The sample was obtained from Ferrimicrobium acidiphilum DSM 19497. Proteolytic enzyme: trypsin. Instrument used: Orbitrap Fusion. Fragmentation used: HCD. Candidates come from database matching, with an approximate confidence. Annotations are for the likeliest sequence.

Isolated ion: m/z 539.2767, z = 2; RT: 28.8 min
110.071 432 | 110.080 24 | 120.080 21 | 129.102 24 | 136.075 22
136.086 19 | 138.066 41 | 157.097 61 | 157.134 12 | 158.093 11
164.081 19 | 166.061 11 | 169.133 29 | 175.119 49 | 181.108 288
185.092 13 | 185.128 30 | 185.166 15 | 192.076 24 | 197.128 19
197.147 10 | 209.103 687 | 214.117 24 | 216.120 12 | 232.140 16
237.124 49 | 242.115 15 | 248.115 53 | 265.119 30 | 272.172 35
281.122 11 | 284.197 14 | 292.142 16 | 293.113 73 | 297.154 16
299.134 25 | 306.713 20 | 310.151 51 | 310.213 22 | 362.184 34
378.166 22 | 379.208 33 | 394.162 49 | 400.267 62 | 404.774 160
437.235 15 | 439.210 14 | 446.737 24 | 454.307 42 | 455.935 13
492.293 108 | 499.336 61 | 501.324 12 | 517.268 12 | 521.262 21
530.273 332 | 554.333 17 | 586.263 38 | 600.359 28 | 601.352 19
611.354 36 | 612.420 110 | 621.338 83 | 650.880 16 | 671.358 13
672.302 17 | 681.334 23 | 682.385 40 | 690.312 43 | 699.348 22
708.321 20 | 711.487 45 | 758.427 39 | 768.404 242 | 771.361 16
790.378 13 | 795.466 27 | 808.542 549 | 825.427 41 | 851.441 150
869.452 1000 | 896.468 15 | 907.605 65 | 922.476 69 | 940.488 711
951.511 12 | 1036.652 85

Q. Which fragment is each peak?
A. 110.071 [immonium H] | 120.080 [immonium F] | 158.093 [y1-NH3] | 175.119 [y1] | 181.108 [a2] | 209.103 [b2] | 232.140 [y2] | 292.142 [b3-H2O] | 310.151 [b3] | 362.184 [y3-NH3] | 378.166 [int. TFE] | 379.208 [y3] | 439.210 [b4-H2O] | 492.293 [y4] | 530.273 [prec-H2O++] | 586.263 [b5] | 621.338 [y5] | 681.334 [b6-H2O] | 699.348 [b6] | 768.404 [y6] | 851.441 [y7-H2O] | 869.452 [y7] | 922.476 [y8-H2O] | 940.488 [y8]

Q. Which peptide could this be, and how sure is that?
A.
1. HATFEIFGR - 0.99

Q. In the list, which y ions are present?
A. y1, y2, y3, y4, y5, y6, y7 and y8.

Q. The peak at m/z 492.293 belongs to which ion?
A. Ion: y4. m/z: 492.293. Corresponds to the last 4 residues (IFGR), charge 1+.

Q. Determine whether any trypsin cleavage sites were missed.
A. Missed cleavages: none.

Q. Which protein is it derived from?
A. Nicotinate phosphoribosyltransferase (pncB1, A0A0D8FYM0), residues 45 to 53.